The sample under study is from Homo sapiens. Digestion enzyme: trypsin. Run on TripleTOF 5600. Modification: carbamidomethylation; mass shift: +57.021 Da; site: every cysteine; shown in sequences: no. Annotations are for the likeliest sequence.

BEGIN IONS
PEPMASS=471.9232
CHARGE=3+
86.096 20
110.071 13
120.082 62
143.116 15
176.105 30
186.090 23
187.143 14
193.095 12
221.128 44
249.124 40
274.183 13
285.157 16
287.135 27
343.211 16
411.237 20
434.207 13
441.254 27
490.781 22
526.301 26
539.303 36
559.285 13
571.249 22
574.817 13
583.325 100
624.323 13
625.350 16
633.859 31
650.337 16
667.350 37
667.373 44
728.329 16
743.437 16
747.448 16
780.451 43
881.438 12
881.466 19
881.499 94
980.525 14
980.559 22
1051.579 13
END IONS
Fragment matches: 274.183 y2, 539.303 y4, 667.373 y5, 780.451 y6, 881.499 y7, 441.254 y7 2+, 980.559 y8, 490.781 y8 2+, 526.301 y9 2+, 583.325 y10 2+, 633.859 y11 2+, 249.124 b2, 434.207 b4, 650.337 y5-NH3, 574.817 y10-NH3 2+, 221.128 a2, 186.090 int. NA, 285.157 int. NAV, 287.135 int. TNA, 86.096 Imm-L/I, 110.071 Imm-H, 120.082 Imm-F
ID: FTNAVTLQQHVR
Confidence: firm
Mods: none
Molecular formula: C62H100N20O18
Mass error: -3.3 ppm
Intensity explained: 71%
Bonds covered: 9 of 11
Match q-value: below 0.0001
Species: Homo sapiens